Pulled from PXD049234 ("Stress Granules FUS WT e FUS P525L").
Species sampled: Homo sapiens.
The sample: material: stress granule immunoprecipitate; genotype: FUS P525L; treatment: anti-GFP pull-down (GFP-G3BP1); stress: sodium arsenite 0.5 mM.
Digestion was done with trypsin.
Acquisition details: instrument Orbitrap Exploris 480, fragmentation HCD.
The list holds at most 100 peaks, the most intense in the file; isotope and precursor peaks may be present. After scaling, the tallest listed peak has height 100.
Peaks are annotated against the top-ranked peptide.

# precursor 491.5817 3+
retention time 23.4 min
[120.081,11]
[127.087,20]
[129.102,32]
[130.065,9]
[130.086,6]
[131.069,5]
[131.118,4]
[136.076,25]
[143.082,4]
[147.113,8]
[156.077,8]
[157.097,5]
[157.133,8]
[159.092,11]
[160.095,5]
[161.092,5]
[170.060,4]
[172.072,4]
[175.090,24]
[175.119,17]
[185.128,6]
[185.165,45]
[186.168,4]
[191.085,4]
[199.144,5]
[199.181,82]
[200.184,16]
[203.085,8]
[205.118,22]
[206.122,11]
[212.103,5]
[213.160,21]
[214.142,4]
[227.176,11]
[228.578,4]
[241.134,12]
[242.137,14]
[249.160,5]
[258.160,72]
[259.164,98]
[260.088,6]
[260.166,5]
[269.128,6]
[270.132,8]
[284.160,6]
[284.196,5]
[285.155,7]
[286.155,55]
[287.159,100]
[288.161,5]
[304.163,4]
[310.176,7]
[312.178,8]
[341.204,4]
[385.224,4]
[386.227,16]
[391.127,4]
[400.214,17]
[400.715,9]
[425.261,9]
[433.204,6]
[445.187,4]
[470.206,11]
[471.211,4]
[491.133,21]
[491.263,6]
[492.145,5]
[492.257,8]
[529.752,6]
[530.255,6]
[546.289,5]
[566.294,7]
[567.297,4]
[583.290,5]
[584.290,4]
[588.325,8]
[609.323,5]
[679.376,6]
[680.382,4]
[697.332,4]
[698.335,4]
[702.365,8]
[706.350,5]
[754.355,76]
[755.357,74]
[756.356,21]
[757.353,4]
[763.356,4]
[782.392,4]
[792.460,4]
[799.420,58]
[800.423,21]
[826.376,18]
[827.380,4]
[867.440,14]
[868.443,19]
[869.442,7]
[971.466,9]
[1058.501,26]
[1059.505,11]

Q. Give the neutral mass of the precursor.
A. Result 1471.723 Da; calc: (m/z − 1.00728) × 3.

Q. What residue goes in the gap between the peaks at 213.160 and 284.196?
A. Measured gap 71.036 versus residue mass 71.037: a match to alanine (A).

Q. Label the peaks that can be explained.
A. y1+ +R (175.119), y2+ +H (312.178), y3+ +L (425.261), y4+ +Y (588.325), y5+ +N (702.365), y6+ +P (799.420), y6++ (400.214), y8+ +GD (971.466), y9+ +S (1058.501), y9++ (529.752), b2+ +VL (213.160), b3+ +A (284.196), y4-NH3++ (286.155), y6-NH3+ (782.392), a2+ (185.165), int SGD (260.088), int MSGD (391.127), imm. Y (136.076), a2+ isotope (186.168), y6++ isotope (400.715), y9++ isotope (530.255), y6+ isotope (800.423), y9+ isotope (1059.505)

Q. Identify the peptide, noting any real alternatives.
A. VLAMSGDPNYLHR (99%)

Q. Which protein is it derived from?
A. Serine/threonine-protein phosphatase 2A 65 kDa regulatory subunit A alpha isoform (PPP2R1A, P30153), residues 486 to 498.